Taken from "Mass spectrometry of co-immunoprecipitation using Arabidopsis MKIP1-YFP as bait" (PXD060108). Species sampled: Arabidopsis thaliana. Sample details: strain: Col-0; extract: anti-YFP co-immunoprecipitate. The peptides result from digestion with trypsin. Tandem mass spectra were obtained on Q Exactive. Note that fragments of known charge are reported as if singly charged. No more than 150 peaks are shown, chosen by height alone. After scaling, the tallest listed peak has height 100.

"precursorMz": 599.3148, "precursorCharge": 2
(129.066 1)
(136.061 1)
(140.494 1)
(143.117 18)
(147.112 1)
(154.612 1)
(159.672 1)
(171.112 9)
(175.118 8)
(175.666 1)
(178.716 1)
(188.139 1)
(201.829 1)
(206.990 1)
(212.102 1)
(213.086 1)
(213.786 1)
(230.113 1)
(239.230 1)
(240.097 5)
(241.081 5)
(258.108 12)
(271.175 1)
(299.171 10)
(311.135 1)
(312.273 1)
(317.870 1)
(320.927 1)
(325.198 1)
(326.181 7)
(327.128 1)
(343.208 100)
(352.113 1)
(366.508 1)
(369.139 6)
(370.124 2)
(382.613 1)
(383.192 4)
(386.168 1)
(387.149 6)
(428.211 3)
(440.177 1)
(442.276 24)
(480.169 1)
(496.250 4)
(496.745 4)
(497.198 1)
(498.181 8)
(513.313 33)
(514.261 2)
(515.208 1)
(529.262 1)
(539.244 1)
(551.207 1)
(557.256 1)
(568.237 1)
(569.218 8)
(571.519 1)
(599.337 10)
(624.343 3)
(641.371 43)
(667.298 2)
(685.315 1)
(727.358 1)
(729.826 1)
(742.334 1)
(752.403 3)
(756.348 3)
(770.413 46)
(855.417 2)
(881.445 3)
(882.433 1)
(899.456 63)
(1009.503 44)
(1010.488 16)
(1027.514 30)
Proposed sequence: GIQEEQAVPAR [confident]
Formula: C50H84N16O18
Calculated mass: 1196.6149 Da
Precursor mass error: +0.1 ppm
Matched intensity: 88%
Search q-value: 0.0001
Stretches of unproven order: G1-I2, P9-A10
Explained peaks: 343.21 [y3] | 899.46 [y8] | 770.41 [y7] | 1009.50 [y9-H2O] | 641.37 [y6] | 513.31 [y5] | 1027.51 [y9] | 442.28 [y4] | 143.12 [a2] | 1010.49 [y9-NH3] | 258.11 [internal QE] | 299.17 [b3] | 171.11 [b2] | 175.12 [y1] | 326.18 [y3-NH3] | 387.15 [internal QEE] | 369.14 [internal QEE-H2O] | 240.10 [internal QE-H2O] | 752.40 [y7-H2O] | 756.35 [b7] | 881.45 [y8-H2O] | 428.21 [b4] | 624.34 [y6-NH3] | 514.26 [y9++] | 855.42 [b8] | 667.30 [b6-H2O] | 557.26 [b5] | 882.43 [y8-NH3] | 529.26 [a5] | 685.32 [b6] | 515.21 [internal QEEQ] | 539.24 [b5-H2O] | 271.18 [a3] | 325.20 [y3-H2O] | 230.11 [internal QE-CO]